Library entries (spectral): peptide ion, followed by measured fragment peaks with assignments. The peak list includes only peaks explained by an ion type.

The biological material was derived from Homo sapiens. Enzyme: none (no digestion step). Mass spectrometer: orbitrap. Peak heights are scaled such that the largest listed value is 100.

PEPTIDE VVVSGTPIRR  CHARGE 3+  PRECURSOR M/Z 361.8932
86.10	8	Imm-L/I
112.09	6	Imm-R-NH3
159.11	3	int VS-CO
171.15	36	a2
175.12	13	y1
187.11	4	int VS
199.14	13	b2
226.12	10	int VSG-H2O
244.13	4	int VSG
271.18	5	y4 2+
350.22	3	y6 2+
524.33	5	y4-NH3
541.35	5	y4
682.40	4	y6-NH3
769.43	8	y7-NH3
786.45	33	y7
867.52	8	y8-H2O
885.53	100	y8
984.59	24	y9
Assignment confidence: confident, 99%

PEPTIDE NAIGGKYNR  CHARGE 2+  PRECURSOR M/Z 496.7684
86.10	24	Imm-L/I
87.06	2	a1
158.09	25	a2
169.06	1	b2-NH3
175.12	3	y1
186.09	39	b2
281.16	2	b3-H2O
282.14	3	b3-NH3
289.16	1	y2
299.17	13	b3
452.23	7	y3
580.32	2	y4
637.34	13	y5
677.34	5	y6-NH3
694.36	100	y6
790.42	2	y7-NH3
807.45	64	y7
878.49	15	y8
992.53	27	precursor
Assignment confidence: confident, 99%

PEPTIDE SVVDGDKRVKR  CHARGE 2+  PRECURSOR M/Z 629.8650
159.11	1	a2
175.12	4	y1
187.11	1	b2
621.36	2	precursor-NH3 2+
686.48	12	y5
858.53	15	y7
1055.60	2	y9-NH3
1072.63	1	y9
1084.61	5	b10
1258.72	100	precursor
Assignment confidence: confident, 99%